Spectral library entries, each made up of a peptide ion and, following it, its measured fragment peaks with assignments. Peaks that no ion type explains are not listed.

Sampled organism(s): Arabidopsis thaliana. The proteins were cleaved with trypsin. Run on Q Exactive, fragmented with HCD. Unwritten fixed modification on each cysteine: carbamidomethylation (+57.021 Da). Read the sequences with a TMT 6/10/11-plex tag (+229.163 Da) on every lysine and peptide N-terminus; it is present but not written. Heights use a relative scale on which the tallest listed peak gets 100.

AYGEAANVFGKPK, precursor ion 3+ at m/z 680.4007
120.080  6.4% Imm-F
230.170  82.3% cleaved tag
273.212  9.5% a1
301.207  25.5% b1
376.275  19.7% y1
415.289  6.5% internal GK
444.308  16.5% y4²⁺
464.267  16.8% b2
473.328  100.0% y2
517.842  22.1% y5²⁺
567.376  8.6% y6²⁺
622.338  6.1% a4
624.392  7.7% y7²⁺
650.332  29.7% b4
659.916  10.2% y8²⁺
674.723  19.6% parent-NH3³⁺
695.435  11.4% y9²⁺
721.370  29.8% b5
783.937  48.2% b11²⁺
788.465  13.0% y11²⁺
792.409  29.8% b6
830.583  5.4% y3
870.006  16.3% y12²⁺
887.608  29.7% y4
906.451  43.2% b7
1005.527  18.2% b8
1034.679  33.9% y5
1152.583  10.6% b9
1209.605  7.0% b10
1247.779  6.3% y7
Est. probability: 0.99

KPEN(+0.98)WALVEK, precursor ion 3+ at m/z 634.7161
230.169  39.6% cleaved tag
294.215  6.3% b1²⁺
376.276  18.6% y1
439.239  16.4% y9³⁺
464.778  100.0% b4²⁺
487.299  16.9% y2-H2O
505.317  13.0% y2
557.819  5.5% b5²⁺
593.326  6.6% b6²⁺
604.389  10.5% y3
649.873  6.3% b7²⁺
717.464  6.9% y4
788.501  7.2% y5
928.546  10.0% b4
974.586  46.2% y6
Est. probability: 0.98

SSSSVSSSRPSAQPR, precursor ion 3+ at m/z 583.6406
158.092  6.2% y1-NH3
175.119  12.0% y1
230.170  12.8% cleaved tag
255.145  31.9% y2-NH3
272.171  11.5% y2
317.203  5.4% b1
328.179  11.1% y6²⁺
384.186  4.1% internal PSAQ
397.715  4.8% y7-NH3²⁺
406.231  4.3% y7²⁺
471.266  4.7% y4
491.266  6.0% b3
547.786  29.4% b9²⁺
558.296  8.4% y5
560.286  11.5% b4-H2O
577.300  4.1% y11-H2O²⁺
577.639  46.5% parent-H2O³⁺
578.302  75.0% b4
638.326  4.1% y6-NH3
639.825  6.0% b11²⁺
649.370  6.7% a5
655.352  100.0% y6
673.344  6.6% y13²⁺
675.348  16.6% b12²⁺
677.367  26.4% b5
716.865  15.2% y14²⁺
730.367  5.4% b13-H2O²⁺
739.376  70.8% b13²⁺
746.387  5.6% b6-H2O
764.395  15.0% b6
779.386  4.8% b14-NH3²⁺
787.895  25.7% b14²⁺
794.420  6.5% y7-NH3
833.425  4.1% b7-H2O
851.428  8.2% b7
881.456  13.1% y8-NH3
938.463  7.3% b8
968.490  14.6% y9-NH3
1055.520  16.2% y10-NH3
1077.541  6.2% b9-NH3
Est. probability: 0.99